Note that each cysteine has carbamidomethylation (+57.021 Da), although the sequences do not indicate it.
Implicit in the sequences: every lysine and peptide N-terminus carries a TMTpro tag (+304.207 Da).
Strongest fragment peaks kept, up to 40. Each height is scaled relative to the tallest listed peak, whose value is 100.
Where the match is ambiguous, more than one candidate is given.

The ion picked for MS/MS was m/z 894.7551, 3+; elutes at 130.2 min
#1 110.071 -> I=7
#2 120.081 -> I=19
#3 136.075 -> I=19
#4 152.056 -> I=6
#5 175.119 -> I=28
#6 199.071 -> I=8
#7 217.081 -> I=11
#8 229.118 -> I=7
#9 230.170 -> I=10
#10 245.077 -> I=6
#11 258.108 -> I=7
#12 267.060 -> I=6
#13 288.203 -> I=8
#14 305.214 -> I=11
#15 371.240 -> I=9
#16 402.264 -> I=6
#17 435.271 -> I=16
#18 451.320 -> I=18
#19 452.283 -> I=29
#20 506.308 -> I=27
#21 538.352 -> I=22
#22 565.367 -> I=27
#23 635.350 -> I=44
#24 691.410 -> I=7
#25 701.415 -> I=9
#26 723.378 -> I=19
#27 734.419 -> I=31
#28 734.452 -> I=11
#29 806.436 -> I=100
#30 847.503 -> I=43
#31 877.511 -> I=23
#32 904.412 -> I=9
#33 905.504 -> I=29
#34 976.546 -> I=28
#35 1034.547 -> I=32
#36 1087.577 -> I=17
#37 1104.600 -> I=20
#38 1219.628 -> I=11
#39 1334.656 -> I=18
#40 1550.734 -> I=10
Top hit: FLGS(ph)DVESEDDQELVEAFLR (secure, 99%)
Molecular formula: C108[13C]7H178N25[15N]2O44P
Monoisotopic mass: 2681.2434 Da
Precursor error: +0.0 ppm
Intensity explained: 78%
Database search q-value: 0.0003
Source protein: Coiled-coil domain-containing protein 8 homolog (Ccdc8, D3YZV8)
Protein's organism: Mus musculus
Neutral mass: 2681.243 Da
Order taken from the database: G3-D5, V6-E7, S8-E9
Peak annotations: 120.08 (immonium F); 175.12 (y1+); 199.07 (ES-H2O internal); 217.08 (ES internal); 229.12 (VE internal); 245.08 (ED internal); 258.11 (QE internal); 288.20 (y2+); 305.21 (whole tag); 435.27 (y3+); 452.28 (b1+); 506.31 (y4+); 565.37 (b2+); 635.35 (y5+); 691.41 (b4-H3PO4+); 734.42 (y6+); 806.44 (b5-H3PO4+); 847.50 (y7+); 904.41 (b5+); 905.50 (b6-H3PO4+); 976.55 (y8+); 1034.55 (b7-H3PO4+); 1087.58 (y9-NH3+); 1104.60 (y9+); 1219.63 (y10+); 1334.66 (y11+); 1550.73 (y13+)

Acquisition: The analysed material came from Mus musculus. Recorded for this sample: material: chondrocytes; extract: phosphopeptide enriched (Fe-NTA); fraction: 02. The proteins underwent trypsin digestion. Run on Orbitrap Fusion Lumos.